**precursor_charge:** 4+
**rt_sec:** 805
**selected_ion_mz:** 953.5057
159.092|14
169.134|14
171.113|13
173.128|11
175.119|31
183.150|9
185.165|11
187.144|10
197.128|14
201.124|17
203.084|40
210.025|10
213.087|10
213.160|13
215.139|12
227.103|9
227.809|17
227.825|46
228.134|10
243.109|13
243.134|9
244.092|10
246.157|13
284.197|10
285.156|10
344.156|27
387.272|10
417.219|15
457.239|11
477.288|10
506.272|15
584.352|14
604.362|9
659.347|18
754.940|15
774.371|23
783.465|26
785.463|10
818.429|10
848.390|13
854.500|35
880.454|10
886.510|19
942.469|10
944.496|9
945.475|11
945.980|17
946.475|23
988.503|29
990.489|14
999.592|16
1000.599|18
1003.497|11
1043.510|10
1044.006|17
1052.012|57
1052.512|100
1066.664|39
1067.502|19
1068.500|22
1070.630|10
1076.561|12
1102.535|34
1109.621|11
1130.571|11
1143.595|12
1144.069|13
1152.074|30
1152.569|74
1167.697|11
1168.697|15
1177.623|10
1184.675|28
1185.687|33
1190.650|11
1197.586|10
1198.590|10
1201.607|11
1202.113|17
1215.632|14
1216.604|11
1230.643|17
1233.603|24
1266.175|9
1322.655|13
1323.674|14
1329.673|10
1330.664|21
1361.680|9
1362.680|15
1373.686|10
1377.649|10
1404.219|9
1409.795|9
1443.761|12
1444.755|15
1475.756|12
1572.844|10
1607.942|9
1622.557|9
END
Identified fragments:
175.12,y1
246.16,y2
417.22,y4
659.35,y6
774.37,y7
988.50,y9
1215.63,y11
1330.66,y12
1443.76,y13
880.45,y16 2+
945.98,y17 2+
1003.50,y18 2+
1052.01,y19 2+
1102.54,y20 2+
1152.07,y21 2+
1201.61,y22 2+
1322.66,y25 2+
783.47,b7
854.50,b8
477.29,b9 2+
1066.66,b10
1167.70,b11
584.35,b11 2+
1409.80,b14
754.94,b15 2+
1607.94,b16
1043.51,y19-NH3 2+
243.11,GGQ internal
284.20,LAV internal
285.16,GQV internal
344.16,TGGQ internal
946.48,y17 2+ M+1
1044.01,y19-NH3 2+ M+1
1052.51,y19 2+ M+1
1152.57,y21 2+ M+1
1168.70,b11 M+1
1202.11,y22 2+ M+1
1444.76,y13 M+1
Suggested sequence: KAILEDLAVLTGGQVVTPDMGMKLDQVTLDELGNAR (very high)
Monoisotopic mass: 3809.9907 Da; Mass error: +0.8 ppm; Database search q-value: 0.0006; Measured neutral mass: 3809.994 Da

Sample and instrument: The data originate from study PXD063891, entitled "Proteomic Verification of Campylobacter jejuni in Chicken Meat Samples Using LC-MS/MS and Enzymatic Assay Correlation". Sample details: material: bacterial colonies isolated from retail chicken meat; medium: selective agar, microaerobic, 37 °C; extract: whole-cell lysate, in-gel trypsin digest. Peptides were produced with trypsin as the protease. Instrument for these spectra: Orbitrap Exploris 240.